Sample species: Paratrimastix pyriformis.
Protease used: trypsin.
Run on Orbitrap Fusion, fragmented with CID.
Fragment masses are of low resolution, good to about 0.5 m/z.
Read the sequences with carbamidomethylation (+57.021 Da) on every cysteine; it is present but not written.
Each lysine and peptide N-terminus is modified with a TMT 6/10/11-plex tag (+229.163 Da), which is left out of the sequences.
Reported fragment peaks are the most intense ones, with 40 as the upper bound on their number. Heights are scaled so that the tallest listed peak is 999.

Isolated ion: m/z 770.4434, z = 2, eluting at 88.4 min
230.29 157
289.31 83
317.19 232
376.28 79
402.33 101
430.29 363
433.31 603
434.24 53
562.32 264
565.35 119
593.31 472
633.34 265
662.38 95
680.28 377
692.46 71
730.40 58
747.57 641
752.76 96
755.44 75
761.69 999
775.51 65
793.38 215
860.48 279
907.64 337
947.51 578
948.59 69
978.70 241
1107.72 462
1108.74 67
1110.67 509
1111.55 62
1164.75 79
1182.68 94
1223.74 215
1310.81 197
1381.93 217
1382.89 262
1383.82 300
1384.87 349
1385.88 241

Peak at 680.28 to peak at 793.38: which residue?
Measured gap 113.10 versus residue mass 113.08: a match to leucine or isoleucine (L/I).

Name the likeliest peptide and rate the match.
SLYSLNAEGK
Chance of being right: 0.99

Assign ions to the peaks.
a1 (289.31) | b1 (317.19) | y1 (376.28) | a2 (402.33) | b2 (430.29) | y2 (433.31) | y2 isotope (434.24) | y3 (562.32) | a3 (565.35) | b3 (593.31) | y4 (633.34) | b4-H2O (662.38) | b4 (680.28) | y5-NH3 (730.40) | y5 (747.57) | precursor-H2O^2+ (761.69) | b5-H2O (775.51) | b5 (793.38) | y6 (860.48) | b6 (907.64) | y7 (947.51) | y7 isotope (948.59) | b7 (978.70) | b8 (1107.72) | b8 isotope (1108.74) | y8 (1110.67) | y8 isotope (1111.55) | b9 (1164.75) | y9 (1223.74)